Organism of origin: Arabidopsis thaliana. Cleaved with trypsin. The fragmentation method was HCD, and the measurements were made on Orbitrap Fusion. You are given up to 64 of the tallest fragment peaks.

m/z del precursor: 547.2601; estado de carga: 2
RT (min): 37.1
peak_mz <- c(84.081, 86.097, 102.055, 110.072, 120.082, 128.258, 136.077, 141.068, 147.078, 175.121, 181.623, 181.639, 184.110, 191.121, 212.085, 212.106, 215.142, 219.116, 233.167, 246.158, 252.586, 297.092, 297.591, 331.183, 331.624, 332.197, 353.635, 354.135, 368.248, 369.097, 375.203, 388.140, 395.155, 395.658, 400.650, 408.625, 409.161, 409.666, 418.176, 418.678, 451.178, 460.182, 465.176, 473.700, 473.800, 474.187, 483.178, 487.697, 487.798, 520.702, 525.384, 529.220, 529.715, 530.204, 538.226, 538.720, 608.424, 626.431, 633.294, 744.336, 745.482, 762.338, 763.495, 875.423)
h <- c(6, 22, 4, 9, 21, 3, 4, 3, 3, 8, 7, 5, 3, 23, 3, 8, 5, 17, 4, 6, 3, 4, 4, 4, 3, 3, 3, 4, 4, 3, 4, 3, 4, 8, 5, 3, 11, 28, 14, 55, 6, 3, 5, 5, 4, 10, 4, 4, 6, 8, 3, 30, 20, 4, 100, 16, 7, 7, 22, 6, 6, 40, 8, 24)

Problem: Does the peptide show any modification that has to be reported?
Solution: No modification to report.

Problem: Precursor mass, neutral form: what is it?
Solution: Subtract 1.00728 from the m/z and multiply the result by 2: 1092.506 Da.

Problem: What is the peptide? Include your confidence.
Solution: AFIEEEEAR
Confidence: 99%
Runners-up: n/a

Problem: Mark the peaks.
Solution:
762.338 → y6
875.423 → y7
191.121 → a2
86.097 → imm(L/I)
633.294 → y5
120.082 → imm(F)
219.116 → b2
175.121 → y1
246.158 → y2
375.203 → y3
102.055 → imm(E)
388.140 → internal EEE

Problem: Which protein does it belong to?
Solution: RAN GTPase-activating protein 1 (RANGAP1, Q9LE82), residues 128 to 136 (shared; other genes: 1).

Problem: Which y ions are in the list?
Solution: y1, y2, y3, y5, y6 and y7.

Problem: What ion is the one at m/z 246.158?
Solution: The m/z 246.158 peak is y2, meaning the last 2 residues (AR), charge 1+.

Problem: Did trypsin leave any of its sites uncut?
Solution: No missed cleavages.